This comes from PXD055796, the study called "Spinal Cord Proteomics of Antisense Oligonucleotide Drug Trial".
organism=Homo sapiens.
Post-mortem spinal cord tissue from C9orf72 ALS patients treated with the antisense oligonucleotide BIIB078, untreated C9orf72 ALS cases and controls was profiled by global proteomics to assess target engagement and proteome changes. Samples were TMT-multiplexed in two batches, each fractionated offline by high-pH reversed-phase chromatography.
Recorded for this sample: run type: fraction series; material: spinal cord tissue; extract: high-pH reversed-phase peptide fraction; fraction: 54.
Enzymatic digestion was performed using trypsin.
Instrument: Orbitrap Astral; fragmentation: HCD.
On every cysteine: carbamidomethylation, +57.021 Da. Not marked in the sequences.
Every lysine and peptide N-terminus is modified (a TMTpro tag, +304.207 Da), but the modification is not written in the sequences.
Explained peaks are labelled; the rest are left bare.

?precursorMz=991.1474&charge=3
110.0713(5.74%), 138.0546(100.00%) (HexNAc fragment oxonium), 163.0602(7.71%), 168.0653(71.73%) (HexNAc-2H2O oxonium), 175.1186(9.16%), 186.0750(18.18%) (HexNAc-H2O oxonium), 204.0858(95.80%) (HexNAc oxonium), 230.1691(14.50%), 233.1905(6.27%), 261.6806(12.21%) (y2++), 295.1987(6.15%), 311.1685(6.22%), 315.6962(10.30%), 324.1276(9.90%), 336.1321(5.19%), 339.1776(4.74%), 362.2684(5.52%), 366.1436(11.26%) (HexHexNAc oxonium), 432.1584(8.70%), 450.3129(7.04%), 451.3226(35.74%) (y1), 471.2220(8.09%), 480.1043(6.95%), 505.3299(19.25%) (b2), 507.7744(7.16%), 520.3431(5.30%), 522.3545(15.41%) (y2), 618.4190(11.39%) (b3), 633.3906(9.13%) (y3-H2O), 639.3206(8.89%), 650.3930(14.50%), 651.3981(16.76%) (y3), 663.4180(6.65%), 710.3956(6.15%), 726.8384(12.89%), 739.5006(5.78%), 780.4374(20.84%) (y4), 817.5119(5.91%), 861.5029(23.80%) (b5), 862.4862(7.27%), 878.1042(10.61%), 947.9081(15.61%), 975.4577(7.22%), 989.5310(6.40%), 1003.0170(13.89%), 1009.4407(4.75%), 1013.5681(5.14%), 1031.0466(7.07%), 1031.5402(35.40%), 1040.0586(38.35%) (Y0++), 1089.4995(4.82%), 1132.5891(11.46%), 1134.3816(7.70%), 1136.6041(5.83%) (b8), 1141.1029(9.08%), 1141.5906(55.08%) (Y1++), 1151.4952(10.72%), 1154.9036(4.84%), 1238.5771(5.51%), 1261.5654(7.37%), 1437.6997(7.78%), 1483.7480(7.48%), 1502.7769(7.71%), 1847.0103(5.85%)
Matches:
* TVLEN(+892.32)STSYEEAK, good, 90%
Mods: an N-glycan of composition HexNAc2Hex3 on N5; Chemical formula: C112[13C]14H205N19[15N]4O57; Precursor error: +0.1 ppm; Explained intensity: 58%; Bond coverage: 8 of 12; Source protein: Acid ceramidase (ASAH1, Q13510); Neutral mass: 2970.420 Da; Stretches of unproven order: T1-V2, E4-N5, S6-S8